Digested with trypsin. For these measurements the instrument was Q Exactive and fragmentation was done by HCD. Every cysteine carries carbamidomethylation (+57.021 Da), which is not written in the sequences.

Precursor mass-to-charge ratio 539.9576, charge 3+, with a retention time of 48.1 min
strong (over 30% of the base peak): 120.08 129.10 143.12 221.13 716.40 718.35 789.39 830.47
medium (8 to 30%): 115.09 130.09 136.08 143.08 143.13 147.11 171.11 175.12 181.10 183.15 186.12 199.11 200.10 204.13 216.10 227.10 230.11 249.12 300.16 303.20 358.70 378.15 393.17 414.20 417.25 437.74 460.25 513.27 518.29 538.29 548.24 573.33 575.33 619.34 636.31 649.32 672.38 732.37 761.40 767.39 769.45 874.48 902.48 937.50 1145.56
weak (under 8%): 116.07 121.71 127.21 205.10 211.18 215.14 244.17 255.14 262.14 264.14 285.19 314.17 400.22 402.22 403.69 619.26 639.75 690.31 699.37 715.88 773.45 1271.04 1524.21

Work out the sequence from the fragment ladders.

With m/z 539.9576 and charge 3+, the precursor has a neutral mass of 1616.851 Da.

Starting from water plus a proton (19.018), the y series reads from the C-terminus:
y1 147.11: +128.09 = K
y2 204.13: +57.02 = G
y3 303.20: +99.07 = V
y4 417.25: +114.05 = N
y5 518.29: +101.04 = T
y6 619.34: +101.05 = T
y7 716.40: +97.06 = P
Interval from the last y ion to the full peptide (MH+): 901.46 = a gap of unknown composition

The b ions, taken from the N-terminus, build up from a proton (1.007):
b2 171.11: +170.10 = possibly A + V, or G + L/I
b3 300.16: +129.05 = E
b? 718.35: +418.19 = a gap of unknown composition
b? 789.39: +71.04 = A
b? 902.48: +113.09 = L/I

Reading, N- to C-terminus: <gap 170.10>E<gap 418.19>ALPTTNVGK (unresolved stretches are given as masses). L is written for L/I.

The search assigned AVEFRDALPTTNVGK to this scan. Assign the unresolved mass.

AV accounts for the 170.10 gap (calc. 170.106).
FRD accounts for the 418.19 gap (calc. 418.196).
Calculated mass 1616.852 Da; observed 1616.851 Da.

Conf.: 99%
Interpreted peaks: 120.08: F immonium | 129.10: y1-H2O | 130.09: y1-NH3 | 143.12: a2 | 147.11: y1 | 171.11: b2 | 181.10: internal-PT-H2O | 186.12: y2-H2O | 199.11: internal-PT | 204.13: y2 | 216.10: internal-TN | 300.16: b3 | 303.20: y3 | 358.70: y7²⁺ | 400.22: y4-NH3 | 414.20: internal-PTTN | 417.25: y4 | 513.27: internal-PTTNV | 518.29: y5 | 548.24: internal-EFRD | 619.34: y6 | 699.37: y7-NH3 | 716.40: y7 | 718.35: b6 | 761.40: a7 | 789.39: b7 | 874.48: a8 | 902.48: b8